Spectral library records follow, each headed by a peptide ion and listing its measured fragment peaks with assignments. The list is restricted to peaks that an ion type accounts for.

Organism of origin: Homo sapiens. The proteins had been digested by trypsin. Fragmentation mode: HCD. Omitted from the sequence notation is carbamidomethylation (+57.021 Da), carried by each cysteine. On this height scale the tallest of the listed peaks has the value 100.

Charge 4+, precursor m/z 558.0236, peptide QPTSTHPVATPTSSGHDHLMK
(605.287 100) y11^2
(553.773 78) prec-NH3^4
(634.293 58) b6-H2O
(553.521 53) prec-H2O^4
(789.892 47) y15^2+i
(209.092 44) b2-NH3
(181.096 34) PT-H2O internal
(110.072 34) imm. H
(691.327 31) y13^2
(169.133 29) PV-CO internal
(789.383 29) y15^2
(278.151 28) y2
(526.928 27) y15^3+i
(780.380 25) y6
(902.434 25) b9-NH3
(403.859 25) y11^3
(147.112 24) y1
(197.127 23) PV internal
(129.102 22) y1-H2O
(1210.564 22) y11+i
(526.595 22) y15^3
(528.296 21) y4
(1209.566 21) y11
(451.229 21) b9-H2O^2
(1011.460 20) y9
(634.977 20) y18^3
(501.753 18) b10-H2O^2
(596.283 18) y11-H2O^2
(506.235 17) y9^2
(268.164 17) PVA internal
(130.086 16) y1-NH3
(837.394 16) y7
(239.113 11) TH internal
(497.233 9) b5-H2O
(208.108 9) b2-H2O
(326.145 9) STH internal
(655.807 9) y12^2
(171.112 8) VA internal
(415.711 8) b8-H2O^2
(427.189 8) TSTH internal
(390.695 8) y6^2
(572.278 7) y16^3
(831.393 7) b8-NH3
(682.314 7) y13-H2O^2
(310.139 7) b3-NH3
(502.248 7) b10-NH3^2
(317.651 6) b6-H2O^2
(366.177 6) b7-H2O^2
(924.432 6) y8
(643.321 6) y5
(646.805 6) y12-H2O^2
(199.107 6) PT internal
(548.249 6) y10-NH3^2
(462.715 5) y8^2
Estimated confidence: very high

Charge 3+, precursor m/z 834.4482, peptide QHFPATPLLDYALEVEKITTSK
(249.098 100) b2-NH3
(136.076 53) imm. Y
(413.193 48) b3
(266.124 47) b2
(248.114 35) b2-H2O
(439.254 33) PLLD internal
(1034.573 32) y9
(1147.658 29) y10
(396.166 27) b3-NH3
(905.527 24) y8
(1496.782 23) y13
(806.461 21) y7
(677.418 20) y6
(436.239 20) y4
(910.506 19) y16^2
(129.102 19) y1-H2O
(270.145 19) PAT internal
(1120.577 18) b10
(1102.572 18) b10-H2O
(551.788 18) b10-H2O^2
(1103.554 17) b10-NH3
(1218.697 17) y11
(1820.008 16) y16
(664.319 16) b6-H2O
(234.144 15) y2
(169.097 15) PA internal
(183.149 15) PL-CO internal
(1381.760 14) y12
(395.182 13) b3-H2O
(147.113 12) y1
(211.144 12) PL internal
(185.129 12) AL internal
(229.118 12) LD internal
(243.133 11) LE internal
(1045.070 11) y19^2
(682.327 11) b6
(574.328 11) y10^2
(549.323 11) y5
(1609.851 10) y14
(335.192 10) y3
(875.442 10) b8-NH3
(130.086 9) y1-NH3
(665.304 9) b6-NH3
(417.211 9) FPAT internal
(874.454 9) b8-H2O
(673.353 9) PLLDYA internal
(381.189 9) b7-H2O^2
(892.461 8) b8
(463.216 8) LDYA internal
(390.195 8) b7^2
(480.280 8) PATPL internal
(157.133 8) AL-CO internal
(324.228 7) PLL internal
(593.365 7) PATPLL internal
(560.790 7) b10^2
(1118.602 7) y20^2
(453.266 6) y8^2
(477.234 6) YALE internal
(252.133 6) PAT-H2O internal
(201.123 6) LD-CO internal
(120.080 6) imm. F
(987.539 6) b9-H2O
(342.201 6) LLD internal
(602.314 6) PLLDY internal
(609.848 5) y11^2
(350.134 5) DYA internal
(418.228 5) y4-H2O
Estimated confidence: very high